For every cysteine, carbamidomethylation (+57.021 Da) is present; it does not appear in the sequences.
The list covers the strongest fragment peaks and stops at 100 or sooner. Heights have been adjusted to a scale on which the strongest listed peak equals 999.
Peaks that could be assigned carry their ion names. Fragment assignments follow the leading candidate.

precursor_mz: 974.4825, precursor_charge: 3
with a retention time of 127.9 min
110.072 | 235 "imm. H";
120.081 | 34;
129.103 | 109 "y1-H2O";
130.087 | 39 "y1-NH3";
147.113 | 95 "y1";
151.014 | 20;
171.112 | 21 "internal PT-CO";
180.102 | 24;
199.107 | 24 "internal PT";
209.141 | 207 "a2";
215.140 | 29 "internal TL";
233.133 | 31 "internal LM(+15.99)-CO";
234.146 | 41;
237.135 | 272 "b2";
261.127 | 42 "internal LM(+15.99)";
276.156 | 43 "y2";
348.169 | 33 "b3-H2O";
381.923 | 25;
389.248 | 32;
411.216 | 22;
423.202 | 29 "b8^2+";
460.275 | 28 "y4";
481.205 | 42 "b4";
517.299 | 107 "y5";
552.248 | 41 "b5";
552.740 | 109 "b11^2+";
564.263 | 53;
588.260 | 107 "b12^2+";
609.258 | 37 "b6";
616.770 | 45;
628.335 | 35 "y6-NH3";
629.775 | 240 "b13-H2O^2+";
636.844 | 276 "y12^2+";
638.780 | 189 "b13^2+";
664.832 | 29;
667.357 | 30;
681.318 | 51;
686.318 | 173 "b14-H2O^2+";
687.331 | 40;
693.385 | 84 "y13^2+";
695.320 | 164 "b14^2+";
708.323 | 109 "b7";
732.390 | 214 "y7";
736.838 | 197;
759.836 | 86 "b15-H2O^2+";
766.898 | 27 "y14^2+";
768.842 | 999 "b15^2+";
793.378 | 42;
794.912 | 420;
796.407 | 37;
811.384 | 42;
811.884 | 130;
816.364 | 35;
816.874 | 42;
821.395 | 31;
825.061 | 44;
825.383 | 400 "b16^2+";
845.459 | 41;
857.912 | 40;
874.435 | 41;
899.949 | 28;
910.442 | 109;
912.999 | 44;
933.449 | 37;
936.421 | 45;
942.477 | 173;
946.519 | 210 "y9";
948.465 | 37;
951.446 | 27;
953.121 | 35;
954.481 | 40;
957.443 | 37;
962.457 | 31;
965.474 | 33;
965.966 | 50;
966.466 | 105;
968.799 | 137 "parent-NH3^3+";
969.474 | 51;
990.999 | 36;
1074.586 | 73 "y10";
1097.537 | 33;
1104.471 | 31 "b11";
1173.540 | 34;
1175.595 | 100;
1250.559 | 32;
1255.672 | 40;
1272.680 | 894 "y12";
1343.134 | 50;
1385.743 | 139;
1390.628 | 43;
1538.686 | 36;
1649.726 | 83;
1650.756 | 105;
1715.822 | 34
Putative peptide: HVEDAGVHSGDATLM(+15.99)LPTQTISQGAIEK
Confidence: firm
Chemical formula: C123H201N35O45S; Calculated monoisotopic mass: 2920.4237 Da; Mass error: +0.7 ppm; Intensity explained: 65%; Protein: Carbamoyl-phosphate synthase [ammonia], mitochondrial (CPS1, P31327); Taxon: Homo sapiens; Measured neutral mass: 2920.426 Da

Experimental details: The sample was taken from Homo sapiens. Experimental condition: method: Q Exactive, LC-MS/MS. Peptide fragmentation: HCD.